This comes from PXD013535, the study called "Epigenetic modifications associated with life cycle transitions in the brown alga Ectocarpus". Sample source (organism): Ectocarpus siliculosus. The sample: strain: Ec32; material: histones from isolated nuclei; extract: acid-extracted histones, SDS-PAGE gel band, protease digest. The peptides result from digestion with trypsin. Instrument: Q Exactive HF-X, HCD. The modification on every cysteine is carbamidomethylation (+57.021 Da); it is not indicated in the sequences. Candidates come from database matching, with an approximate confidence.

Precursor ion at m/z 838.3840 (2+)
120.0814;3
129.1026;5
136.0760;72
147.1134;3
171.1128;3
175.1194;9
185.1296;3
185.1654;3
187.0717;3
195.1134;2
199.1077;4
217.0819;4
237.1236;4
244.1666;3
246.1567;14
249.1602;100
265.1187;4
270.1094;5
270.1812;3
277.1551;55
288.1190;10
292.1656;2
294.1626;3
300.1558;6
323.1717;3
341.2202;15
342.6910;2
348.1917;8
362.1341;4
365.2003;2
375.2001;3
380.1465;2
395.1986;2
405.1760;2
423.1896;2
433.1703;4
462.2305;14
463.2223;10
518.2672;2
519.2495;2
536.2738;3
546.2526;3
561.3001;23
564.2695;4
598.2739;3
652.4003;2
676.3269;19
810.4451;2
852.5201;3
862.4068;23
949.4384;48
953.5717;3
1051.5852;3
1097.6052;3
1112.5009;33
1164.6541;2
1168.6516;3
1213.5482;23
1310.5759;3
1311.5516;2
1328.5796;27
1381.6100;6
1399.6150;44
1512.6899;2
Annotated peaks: 175.1194 [y1 +R]; 246.1567 [y2 +A]; 375.2001 [y3 +E]; 462.2305 [y4 +S]; 561.3001 [y5 +V]; 676.3269 [y6 +D]; 862.4068 [y7 +W]; 949.4384 [y8 +S]; 1112.5009 [y9 +Y]; 1213.5482 [y10 +T]; 1328.5796 [y11 +D]; 1399.6150 [y12 +A]; 1512.6899 [y13 +L]; 277.1551 [b2 +YL]; 348.1917 [b3 +A]; 463.2223 [b4 +D]; 564.2695 [b5 +T]; 423.1896 [y7-NH3++]; 598.2739 [y10-H2O++]; 1310.5759 [y11-H2O]; 1311.5516 [y11-NH3]; 1381.6100 [y12-H2O]; 546.2526 [b5-H2O]; 249.1602 [a2]; 536.2738 [a5]; 185.1296 [LA internal]; 187.0717 [AD internal]; 217.0819 [DT internal]; 237.1236 [TY-CO internal]; 265.1187 [TY internal]; 270.1094 [ADT-H2O internal]; 288.1190 [ADT internal]; 300.1558 [LAD internal]; 362.1341 [DTY-H2O internal]; 380.1465 [DTY internal]; 136.0760 [immonium Y]
Rank 1: YLADTYSWDVSEAR
Posterior probability: 99%
Next best: none found
Error: +0.5 ppm
Intensity explained: 87%
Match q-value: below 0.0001
Species: Ectocarpus siliculosus
Precursor neutral mass: 1674.753 Da
Order not fixed by the main ion series: none